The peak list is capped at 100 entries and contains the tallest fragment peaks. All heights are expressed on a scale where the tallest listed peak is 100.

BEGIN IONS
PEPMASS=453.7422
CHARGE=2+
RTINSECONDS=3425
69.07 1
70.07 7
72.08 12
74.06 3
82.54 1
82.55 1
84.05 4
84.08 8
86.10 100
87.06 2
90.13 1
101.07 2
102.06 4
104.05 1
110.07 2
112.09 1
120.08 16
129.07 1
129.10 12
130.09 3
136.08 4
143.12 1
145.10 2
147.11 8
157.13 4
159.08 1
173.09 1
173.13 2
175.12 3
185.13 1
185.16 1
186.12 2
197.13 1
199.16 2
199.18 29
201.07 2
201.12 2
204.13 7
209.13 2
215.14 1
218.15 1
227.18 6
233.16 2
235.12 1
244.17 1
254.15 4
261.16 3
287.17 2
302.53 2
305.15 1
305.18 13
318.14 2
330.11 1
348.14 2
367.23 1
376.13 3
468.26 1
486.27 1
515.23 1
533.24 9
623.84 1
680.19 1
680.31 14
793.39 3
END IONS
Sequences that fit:
1. LIFC[Nethylmaleimide]TGK (confidence 0.50)
2. LLFC[Nethylmaleimide]TGK (confidence 0.50)
Leucine and isoleucine cannot be told apart here.
Precursor neutral mass: 905.470 Da
Peak annotations for the leading candidate: y(1) 147.11 | y(2) 204.13 | y(3) 305.18 | y(4) 533.24 | y(5) 680.31 | y(6) 793.39 | b(2) 227.18 | y(1)-18 129.10 | y(1)-17 130.09 | y(2)-18 186.12 | y(3)-18 287.17 | y(4)-18 515.23 | a(2) 199.18 | internal-TG 159.08 | internal-C[Nethylmaleimide]T 330.11 | internal-FC[Nethylmaleimide]-28 348.14 | internal-FC[Nethylmaleimide] 376.13 | imm(T) 74.06 | imm(K-17) 84.08 | imm(L/I) 86.10 | imm(F) 120.08

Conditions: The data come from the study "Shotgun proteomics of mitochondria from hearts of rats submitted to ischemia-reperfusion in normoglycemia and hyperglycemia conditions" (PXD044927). The biological source of the sample is Rattus norvegicus. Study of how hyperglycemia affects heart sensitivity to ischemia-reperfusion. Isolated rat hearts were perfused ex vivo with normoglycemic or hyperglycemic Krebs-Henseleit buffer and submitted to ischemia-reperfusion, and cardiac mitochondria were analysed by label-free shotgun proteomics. Experimental condition: material: cardiac mitochondria; treatment: ex vivo ischemia-reperfusion; medium: hyperglycemic Krebs-Henseleit buffer. The digestion used trypsin. MS/MS acquired on Q Exactive HF.